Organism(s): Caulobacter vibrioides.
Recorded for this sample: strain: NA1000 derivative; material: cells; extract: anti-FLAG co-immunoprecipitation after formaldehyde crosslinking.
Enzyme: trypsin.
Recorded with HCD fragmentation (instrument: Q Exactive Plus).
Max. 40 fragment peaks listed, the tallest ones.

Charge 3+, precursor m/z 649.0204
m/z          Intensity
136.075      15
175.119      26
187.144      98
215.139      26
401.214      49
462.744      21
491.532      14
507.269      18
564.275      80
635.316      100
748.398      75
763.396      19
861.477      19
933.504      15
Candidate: TIAEGAGAASLAALLAYPER (0.90)
Cleavages seen: 7 of 19 | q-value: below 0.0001 | Measured neutral mass: 1944.039 Da | Order taken from the database: T1-I2, A3-A13, P18-E19
Identified fragments:
635.316	y5
187.144	a2
564.275	y4
748.398	y6
401.214	y3
175.119	y1
215.139	b2
861.477	y7
136.075	imm(Y)